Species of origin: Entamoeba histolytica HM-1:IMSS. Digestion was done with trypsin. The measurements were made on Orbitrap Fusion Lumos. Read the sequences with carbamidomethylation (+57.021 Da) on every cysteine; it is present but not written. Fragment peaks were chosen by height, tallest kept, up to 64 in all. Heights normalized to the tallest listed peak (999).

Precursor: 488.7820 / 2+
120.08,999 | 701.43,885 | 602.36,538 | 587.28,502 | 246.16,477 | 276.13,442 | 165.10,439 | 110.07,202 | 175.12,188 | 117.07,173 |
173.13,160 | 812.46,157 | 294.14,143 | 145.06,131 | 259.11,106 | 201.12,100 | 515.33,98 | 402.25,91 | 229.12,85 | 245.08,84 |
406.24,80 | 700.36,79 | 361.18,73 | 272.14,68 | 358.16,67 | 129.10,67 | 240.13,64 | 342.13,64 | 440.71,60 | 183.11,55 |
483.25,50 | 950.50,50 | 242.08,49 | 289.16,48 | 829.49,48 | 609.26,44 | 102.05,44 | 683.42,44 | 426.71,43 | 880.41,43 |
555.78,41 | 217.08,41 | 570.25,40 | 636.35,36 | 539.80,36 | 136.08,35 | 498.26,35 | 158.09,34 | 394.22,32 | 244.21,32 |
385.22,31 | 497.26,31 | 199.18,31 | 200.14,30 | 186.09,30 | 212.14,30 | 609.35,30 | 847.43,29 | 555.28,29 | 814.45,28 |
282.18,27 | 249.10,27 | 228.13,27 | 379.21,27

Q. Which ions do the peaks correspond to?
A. 175.12 -> y1 +R; 289.16 -> y2 +N; 402.25 -> y3 +I; 515.33 -> y4 +I; 602.36 -> y5 +S; 701.43 -> y6 +V; 829.49 -> y7 +Q; 276.13 -> b2 +FQ; 158.09 -> y1-NH3; 272.14 -> y2-NH3; 385.22 -> y3-NH3; 683.42 -> y6-H2O; 812.46 -> y7-NH3; 406.24 -> y7-H2O²⁺; 259.11 -> b2-NH3; 173.13 -> internal-SI-CO; 183.11 -> internal-SI-H2O; 200.14 -> internal-QV-CO; 201.12 -> internal-SI; 228.13 -> internal-QV; 120.08 -> immonium F

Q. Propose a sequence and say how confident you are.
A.
1. FQVSIINR (99%)
Looks chimeric with: GSLDEIEKQHLIPEDAR/4 at m/z 488.25, with 145.06 -> b2; 246.16 -> y2; 361.18 -> y3; 587.28 -> y5; 700.36 -> y6; 950.50 -> y8